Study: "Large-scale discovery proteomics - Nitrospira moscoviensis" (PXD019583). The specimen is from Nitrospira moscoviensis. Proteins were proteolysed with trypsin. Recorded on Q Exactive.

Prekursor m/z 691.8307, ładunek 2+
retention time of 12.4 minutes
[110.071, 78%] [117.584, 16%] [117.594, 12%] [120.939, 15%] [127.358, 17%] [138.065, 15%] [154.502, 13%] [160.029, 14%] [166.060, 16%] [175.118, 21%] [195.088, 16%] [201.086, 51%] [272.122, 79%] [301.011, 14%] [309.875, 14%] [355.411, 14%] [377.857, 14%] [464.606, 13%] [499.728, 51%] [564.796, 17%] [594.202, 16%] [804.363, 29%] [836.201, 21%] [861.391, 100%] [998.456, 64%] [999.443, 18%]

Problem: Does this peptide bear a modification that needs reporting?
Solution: No reportable modification.

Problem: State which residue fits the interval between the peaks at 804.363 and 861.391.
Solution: The gap amounts to 57.028; the matching residue is glycine (G) at residue mass 57.021.

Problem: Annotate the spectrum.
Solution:
  175.12 y(1)
  804.36 y(7)
  861.39 y(8)
  998.46 y(9)
  499.73 y(9)++
  201.09 b(2)
  272.12 b(3)
  195.09 int HG
  110.07 imm(H)

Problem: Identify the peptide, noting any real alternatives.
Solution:
1. AEAIHGGMNQAQR - 99%

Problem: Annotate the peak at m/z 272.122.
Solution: m/z: 272.122 | Ion: b(3) | Description: the first 3 residues (AEA), charge 1+

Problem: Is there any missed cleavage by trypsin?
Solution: No missed sites.